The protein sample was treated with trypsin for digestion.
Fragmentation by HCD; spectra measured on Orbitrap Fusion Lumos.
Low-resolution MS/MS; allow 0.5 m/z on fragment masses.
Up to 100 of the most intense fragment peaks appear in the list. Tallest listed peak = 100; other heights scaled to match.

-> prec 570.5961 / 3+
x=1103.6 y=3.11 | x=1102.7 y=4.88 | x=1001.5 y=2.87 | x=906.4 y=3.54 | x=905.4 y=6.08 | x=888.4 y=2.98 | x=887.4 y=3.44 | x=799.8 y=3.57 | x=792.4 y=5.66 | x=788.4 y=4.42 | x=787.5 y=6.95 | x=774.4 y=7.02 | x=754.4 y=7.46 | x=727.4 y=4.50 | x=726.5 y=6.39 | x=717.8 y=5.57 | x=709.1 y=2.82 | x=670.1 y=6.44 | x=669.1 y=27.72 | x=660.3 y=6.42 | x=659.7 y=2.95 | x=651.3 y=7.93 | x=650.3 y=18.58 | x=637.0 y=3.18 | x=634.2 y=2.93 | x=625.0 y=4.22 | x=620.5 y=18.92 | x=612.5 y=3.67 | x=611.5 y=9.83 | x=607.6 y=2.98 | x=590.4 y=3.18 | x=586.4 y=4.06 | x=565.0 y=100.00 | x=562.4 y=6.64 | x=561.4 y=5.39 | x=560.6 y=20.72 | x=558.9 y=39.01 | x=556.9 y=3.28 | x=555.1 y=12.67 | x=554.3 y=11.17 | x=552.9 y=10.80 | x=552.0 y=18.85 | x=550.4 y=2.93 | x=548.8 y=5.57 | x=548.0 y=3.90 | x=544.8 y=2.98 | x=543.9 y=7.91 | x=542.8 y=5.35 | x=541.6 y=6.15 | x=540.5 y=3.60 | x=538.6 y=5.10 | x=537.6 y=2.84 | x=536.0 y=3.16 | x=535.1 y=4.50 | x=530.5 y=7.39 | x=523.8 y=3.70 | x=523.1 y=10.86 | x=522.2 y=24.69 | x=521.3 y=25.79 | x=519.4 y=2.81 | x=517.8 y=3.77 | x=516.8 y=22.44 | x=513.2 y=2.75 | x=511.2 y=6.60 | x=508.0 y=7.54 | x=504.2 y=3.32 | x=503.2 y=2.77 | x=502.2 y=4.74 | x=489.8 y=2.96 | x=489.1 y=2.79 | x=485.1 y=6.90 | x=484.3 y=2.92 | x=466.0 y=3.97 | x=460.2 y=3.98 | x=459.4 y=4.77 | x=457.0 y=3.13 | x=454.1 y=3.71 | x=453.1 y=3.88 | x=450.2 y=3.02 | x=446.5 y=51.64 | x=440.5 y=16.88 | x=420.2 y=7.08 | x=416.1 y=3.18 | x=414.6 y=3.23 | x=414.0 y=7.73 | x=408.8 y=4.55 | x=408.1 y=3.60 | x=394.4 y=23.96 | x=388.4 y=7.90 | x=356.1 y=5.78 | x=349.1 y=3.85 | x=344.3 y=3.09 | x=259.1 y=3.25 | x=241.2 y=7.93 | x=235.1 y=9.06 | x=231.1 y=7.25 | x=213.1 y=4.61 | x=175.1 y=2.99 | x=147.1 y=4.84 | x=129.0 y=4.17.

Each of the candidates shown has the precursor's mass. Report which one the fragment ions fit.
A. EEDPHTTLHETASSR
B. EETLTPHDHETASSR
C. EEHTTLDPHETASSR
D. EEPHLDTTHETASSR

EEDPHTTLHETASSR, candidate A. Per candidate, the matched b and y ions number 17 for A, 10 for B, 14 for C and 13 for D.

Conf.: confident
Assignments:
565.0: p-H2O³⁺
446.5: y12³⁺
669.1: y12²⁺
521.3: y5
394.4: y7²⁺
620.5: y11²⁺
552.0: y10²⁺
650.3: y6
440.5: y12-H2O³⁺
611.5: y11-H2O²⁺
651.3: y6 M+1
231.1: a2
420.2: y4
787.5: y7
1102.7: y10
788.4: y7 M+1
349.1: y3
259.1: b2
1103.6: y10 M+1
1001.5: y9